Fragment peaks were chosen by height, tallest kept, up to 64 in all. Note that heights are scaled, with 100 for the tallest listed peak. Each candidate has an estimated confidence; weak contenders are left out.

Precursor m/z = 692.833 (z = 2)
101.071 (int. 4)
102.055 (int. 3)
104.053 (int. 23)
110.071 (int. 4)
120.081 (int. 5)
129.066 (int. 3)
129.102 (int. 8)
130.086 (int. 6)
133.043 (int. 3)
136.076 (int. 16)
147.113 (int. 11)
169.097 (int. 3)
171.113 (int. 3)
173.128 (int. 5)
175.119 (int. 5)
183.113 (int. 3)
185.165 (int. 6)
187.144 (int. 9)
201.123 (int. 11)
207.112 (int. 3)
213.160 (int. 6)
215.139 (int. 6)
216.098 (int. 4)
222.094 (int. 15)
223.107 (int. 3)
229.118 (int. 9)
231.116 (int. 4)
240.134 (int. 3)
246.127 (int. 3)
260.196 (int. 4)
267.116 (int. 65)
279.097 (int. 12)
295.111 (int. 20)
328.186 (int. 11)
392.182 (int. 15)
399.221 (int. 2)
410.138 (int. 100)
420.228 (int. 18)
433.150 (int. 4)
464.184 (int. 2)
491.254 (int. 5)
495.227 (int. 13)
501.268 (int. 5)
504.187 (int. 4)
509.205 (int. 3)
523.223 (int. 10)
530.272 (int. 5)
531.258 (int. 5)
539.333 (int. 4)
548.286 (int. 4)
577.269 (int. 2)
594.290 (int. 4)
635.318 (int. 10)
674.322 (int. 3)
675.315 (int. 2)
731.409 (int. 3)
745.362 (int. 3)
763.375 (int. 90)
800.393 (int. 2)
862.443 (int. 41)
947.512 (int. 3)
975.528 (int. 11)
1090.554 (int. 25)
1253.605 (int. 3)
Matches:
1) MYDLVAGSQC[Carbamidomethyl]LK, very high
PTMs: carbamidomethylation on C10
Chemical formula: C59H97N15O19S2
Monoisotopic mass: 1383.6527 Da
Intensity explained: 84%
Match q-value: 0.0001
Organism: Mus musculus
Observed mass: 1383.651 Da
Fragment annotation: 101.071 = immonium Q, 104.053 = immonium M, 129.066 = int(AG), 129.102 = y1-18, 130.086 = y1-17, 133.043 = immonium C(cam), 136.076 = immonium Y, 147.113 = y1, 171.113 = int(VA), 185.165 = int(LV-28), 201.123 = int(DL-28), 213.160 = int(LV), 216.098 = int(SQ), 229.118 = int(DL), 260.196 = y2, 267.116 = a2, 279.097 = int(YD), 295.111 = b2, 328.186 = int(DLV), 392.182 = int(YDL), 399.221 = int(DLVA), 410.138 = b3, 420.228 = y3, 433.150 = int(GSQC[Carbamidomethyl]), 495.227 = a4, 523.223 = b4, 530.272 = y4-18, 531.258 = y4-17, 548.286 = y4, 635.318 = y5, 674.322 = y6-18, 675.315 = b6-18, 745.362 = y7-18, 763.375 = y7, 862.443 = y8, 975.528 = y9, 1090.554 = y10

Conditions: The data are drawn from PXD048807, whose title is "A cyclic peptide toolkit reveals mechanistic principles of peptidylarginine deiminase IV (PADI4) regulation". The origin of the sample is Mus musculus. Conditions of this sample: strain: E14 mouse embryonic stem cells; material: cell lysate; genotype: stable expression of human PADI4; extract: cyclic peptide pull-down. Proteins were proteolysed with trypsin. Recorded with HCD fragmentation (instrument: Q Exactive).